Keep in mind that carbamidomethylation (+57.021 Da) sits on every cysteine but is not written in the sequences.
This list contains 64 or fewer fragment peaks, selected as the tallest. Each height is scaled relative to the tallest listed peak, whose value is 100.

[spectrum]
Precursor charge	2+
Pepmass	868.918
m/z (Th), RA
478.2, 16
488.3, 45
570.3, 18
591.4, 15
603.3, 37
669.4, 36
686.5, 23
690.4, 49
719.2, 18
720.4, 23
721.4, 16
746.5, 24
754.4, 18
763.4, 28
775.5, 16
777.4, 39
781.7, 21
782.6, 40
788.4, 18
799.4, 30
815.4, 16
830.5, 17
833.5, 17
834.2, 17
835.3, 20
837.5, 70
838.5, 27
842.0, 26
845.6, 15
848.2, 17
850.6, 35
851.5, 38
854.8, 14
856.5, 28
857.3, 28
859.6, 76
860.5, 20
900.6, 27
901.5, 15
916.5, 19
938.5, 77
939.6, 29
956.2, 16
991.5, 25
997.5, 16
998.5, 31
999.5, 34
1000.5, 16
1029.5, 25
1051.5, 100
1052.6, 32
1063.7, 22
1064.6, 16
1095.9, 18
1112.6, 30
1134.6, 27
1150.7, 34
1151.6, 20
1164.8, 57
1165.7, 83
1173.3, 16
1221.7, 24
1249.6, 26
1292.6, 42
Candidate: CGNIAAVLTFSDPDTR, probability 99%
PTMs: only the fixed ones
Monoisotopic mass: 1735.8199 Da
Intensity explained: 41%
Bond coverage: 9 of 15
Residues the ladder does not order: C1-I4, P13-R16
Fragment ions: y4 488.3, b6-NH3 570.3, y5 603.3, b7 686.5, y6 690.4, b8 799.4, y7 837.5, y7 13C 838.5, b9 900.6, b9 13C 901.5, y8 938.5, y8 13C 939.6, b10-H2O 1029.5, y9 1051.5, y9 13C 1052.6, b11 1134.6, y10 1150.7, y10 13C 1151.6, y11 1221.7, b12 1249.6, y12 1292.6

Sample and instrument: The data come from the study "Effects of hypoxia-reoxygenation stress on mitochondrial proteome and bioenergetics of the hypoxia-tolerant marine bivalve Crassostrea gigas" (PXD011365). Sample source (organism): Magallana gigas. Digest: trypsin. Low-resolution MS/MS; allow 0.5 m/z on fragment masses.